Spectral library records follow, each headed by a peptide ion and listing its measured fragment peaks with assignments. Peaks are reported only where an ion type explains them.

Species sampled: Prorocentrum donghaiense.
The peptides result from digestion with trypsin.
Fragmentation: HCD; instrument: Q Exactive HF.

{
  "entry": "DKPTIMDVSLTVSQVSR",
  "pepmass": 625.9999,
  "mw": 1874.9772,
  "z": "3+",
  "peak_mz": [576.309,776.422,675.376,173.127,226.118,175.119,801.375,361.216,187.108,104.053,555.318,244.129,201.123,262.150,489.277,889.503,900.446,969.482,558.255,216.096,312.190,686.346,559.273,101.071],
  "I": [999,723,518,418,297,227,225,207,116,110,105,105,101,98,83,80,79,78,78,73,67,65,63,59],
  "ann": ["y5","y7","y6","SL-CO internal","b2-H2O","y1","b7","y3","VS internal","imm(M)","b5","b2","SL internal","y2","y4","y8","b8","b9-H2O","PTIMD internal","SQ internal","PTI internal","b6","y5-NH3","imm(Q)"]
}
How sure: very strong

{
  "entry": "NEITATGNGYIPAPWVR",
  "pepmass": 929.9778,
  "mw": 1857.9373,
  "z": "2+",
  "peak_mz": [725.408,244.092,357.176,1330.688,557.320,1229.637,216.097,136.075,1502.769,175.119,838.493,1058.576,430.230,1401.725,226.082,1172.630,440.213,458.226,215.139,540.293,1001.556,511.252,329.183,159.092,708.379,339.166,197.128,230.114,441.202],
  "I": [999,719,297,272,269,268,233,228,208,204,196,166,149,148,103,102,102,98,96,70,64,60,60,60,55,51,47,42,41],
  "ann": ["y6","b2","b3","y12","y4","y11","a2","imm(Y)","y14","y1","y7","y9","a4","y13","b2-H2O","y10","b4-H2O","b4","IT internal","y4-NH3","y8","b5-H2O","a3","imm(W)","y6-NH3","b3-H2O","IT-H2O internal","ATG internal","b4-NH3"]
}
How sure: very strong

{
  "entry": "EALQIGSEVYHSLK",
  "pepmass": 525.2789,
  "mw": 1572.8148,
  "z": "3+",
  "peak_mz": [242.150,102.055,647.347,173.092,1019.504,147.112,101.071,746.422,201.087,129.102,296.160,347.227,183.076,214.154,256.091,484.287,110.071,171.112,313.186,199.071,127.050,130.086,274.103,201.123,1132.601,117.066,157.134,962.484,225.098,136.075,424.218,145.060,217.082,875.466,185.129,301.128],
  "I": [999,779,712,702,702,627,612,600,594,570,514,510,468,450,382,364,348,298,296,284,199,178,175,162,161,155,151,151,133,130,128,116,113,104,97,84],
  "ann": ["LQ internal","a1","y5","a2","y9","y1","imm(Q)","y6","b2","y1-H2O","b3-H2O","y3","b2-H2O","LQ-CO internal","GSE-H2O internal","y4","imm(H)","IG internal","ALQ internal","SE-H2O internal","GS-H2O internal","y1-NH3","GSE internal","SL internal","y10","GS-CO internal","AL-CO internal","y8","HS internal","imm(Y)","b4-H2O","GS internal","SE internal","y7","AL internal","YH internal"]
}
How sure: very strong

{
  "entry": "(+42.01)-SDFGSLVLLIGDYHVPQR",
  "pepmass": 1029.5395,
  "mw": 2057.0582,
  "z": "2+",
  "peak_mz": [400.230,518.187,631.271,971.468,120.081,748.349,1084.551,1310.719,799.419,449.166,1197.637,392.144,536.197,649.280,1409.784,175.119,499.299,861.438,364.150,636.359,914.447,213.161,136.075,508.202,227.065,431.152,201.124,1522.874,730.337,185.165,974.519,101.071,383.203,110.072,326.243,227.175],
  "I": [999,774,707,648,579,566,518,473,457,431,410,406,399,289,237,156,144,140,128,117,89,87,84,83,79,70,62,56,53,52,52,48,47,40,39,25],
  "ann": ["y3","b5-H2O","b6-H2O","y8","imm(F)","b7","y9","y11","y6","b4","y10","b3","b5","b6","y12","y1","y4","b8","a3","y5","y7","LV internal","imm(Y)","a5","b2-H2O","b4-H2O","SL internal","y13","b7-H2O","LV-CO internal","b9","imm(Q)","y3-NH3","imm(H)","LVL internal","LL internal"]
}
How sure: very strong

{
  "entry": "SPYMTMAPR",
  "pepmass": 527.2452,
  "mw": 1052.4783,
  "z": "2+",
  "peak_mz": [136.076,175.119,706.338,575.296,157.097,185.092,255.144,104.053,348.156,272.171,474.249,158.091],
  "I": [999,584,580,571,571,454,313,226,194,176,162,119],
  "ann": ["imm(Y)","y1","y6","y5","a2","b2","y2-NH3","imm(M)","b3","y2","y4","y1-NH3"]
}
How sure: very strong

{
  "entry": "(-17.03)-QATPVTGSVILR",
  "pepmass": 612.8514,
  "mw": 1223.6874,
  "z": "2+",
  "peak_mz": [745.455,644.409,175.119,298.176,844.524,941.576,363.165,288.202,452.249,381.174,587.390,101.071,401.286,480.245,280.164,500.354,155.081,256.129,158.091,284.124],
  "I": [999,386,292,163,139,124,111,87,72,67,62,59,55,50,47,46,45,43,43,40],
  "ann": ["y7","y6","y1","TPV internal","y8","y9","b4-H2O","y2","a5","b4","y5","imm(Q)","y3","b5","TPV-H2O internal","y4","a2","a3","y1-NH3","b3"]
}
How sure: very strong